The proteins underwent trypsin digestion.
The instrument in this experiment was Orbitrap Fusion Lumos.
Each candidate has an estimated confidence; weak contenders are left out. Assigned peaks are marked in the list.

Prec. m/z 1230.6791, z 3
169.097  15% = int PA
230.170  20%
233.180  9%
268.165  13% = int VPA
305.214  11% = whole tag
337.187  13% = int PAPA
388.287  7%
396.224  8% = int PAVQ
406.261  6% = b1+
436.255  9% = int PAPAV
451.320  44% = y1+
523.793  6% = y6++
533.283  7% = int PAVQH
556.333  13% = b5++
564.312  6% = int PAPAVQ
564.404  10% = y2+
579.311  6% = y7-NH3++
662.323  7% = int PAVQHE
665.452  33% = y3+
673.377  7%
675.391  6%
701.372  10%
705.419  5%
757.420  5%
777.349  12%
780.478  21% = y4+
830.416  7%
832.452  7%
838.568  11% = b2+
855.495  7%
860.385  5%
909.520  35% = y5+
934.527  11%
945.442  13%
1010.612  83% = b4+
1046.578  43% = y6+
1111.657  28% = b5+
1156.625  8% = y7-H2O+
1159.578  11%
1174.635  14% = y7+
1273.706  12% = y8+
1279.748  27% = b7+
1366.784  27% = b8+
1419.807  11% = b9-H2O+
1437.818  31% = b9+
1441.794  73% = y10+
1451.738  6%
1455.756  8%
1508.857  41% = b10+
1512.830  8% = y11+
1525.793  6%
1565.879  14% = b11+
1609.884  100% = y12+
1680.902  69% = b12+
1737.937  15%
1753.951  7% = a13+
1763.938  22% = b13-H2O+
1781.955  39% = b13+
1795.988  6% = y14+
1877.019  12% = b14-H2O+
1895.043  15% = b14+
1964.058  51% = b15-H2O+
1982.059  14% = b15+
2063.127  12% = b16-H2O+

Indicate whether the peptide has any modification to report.
Yep: a TMTpro tag on the N-terminus, a TMTpro tag on K2 and a TMTpro tag on K28.

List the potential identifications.
(tmtpro)-TK(tmtpro)GDTPASAAGDTLSVPAPAVQHEDTIK(tmtpro) - 99%

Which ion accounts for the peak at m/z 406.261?
m/z 406.261, ion b1+, the first residue (T), charge 1+.

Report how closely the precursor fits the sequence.
Computed m/z 1230.6771, giving +1.7 ppm error.

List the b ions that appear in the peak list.
b1, b2, b4, b5, b7, b8, b9, b10, b11, b12, b13, b14 and b15.